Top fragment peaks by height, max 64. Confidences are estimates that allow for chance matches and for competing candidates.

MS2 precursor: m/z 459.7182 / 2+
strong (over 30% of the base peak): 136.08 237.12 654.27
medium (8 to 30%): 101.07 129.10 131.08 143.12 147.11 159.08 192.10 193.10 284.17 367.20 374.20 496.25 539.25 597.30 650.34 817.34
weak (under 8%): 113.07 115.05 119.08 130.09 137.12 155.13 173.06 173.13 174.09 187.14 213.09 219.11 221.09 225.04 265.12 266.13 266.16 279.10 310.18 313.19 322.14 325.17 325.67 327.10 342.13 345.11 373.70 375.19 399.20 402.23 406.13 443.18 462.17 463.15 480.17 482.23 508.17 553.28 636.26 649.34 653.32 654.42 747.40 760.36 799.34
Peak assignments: 155.13 = y1 +K[+8.0142], 284.17 = y2 +E, 399.20 = y3 +D, 496.25 = y4 +P, 597.30 = y5 +T, 760.36 = y6 +Y, 159.08 = b2 +TG, 322.14 = b3 +Y, 137.12 = y1-H2O, 266.16 = y2-H2O, 131.08 = a2, 342.13 = internal-PDE, 443.18 = internal-TPDE, 136.08 = Imm-Y
Peptide: TGYTPDEK[+8.0142]
Conf.: 0.99
Mods: a heavy SILAC label on K8; Theoretical neutral mass: 917.4222 Da; Precursor mass error: -0.4 ppm; Matched intensity: 28%; Protein: NADH dehydrogenase [ubiquinone] 1 beta subcomplex subunit 6 (NDUFB6, O95139); Species: Homo sapiens; Observed mass: 917.422 Da; Stretches of unproven order: T1-G2

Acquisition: Taxonomy: Homo sapiens. Experimental condition: strain: HAP1; material: cells; dose: 5 µM; time: 4 hours; extract: diGly (ubiquitin remnant) peptide enrichment. The enzyme used for digestion was trypsin. Run on Q Exactive Plus, fragmented with HCD.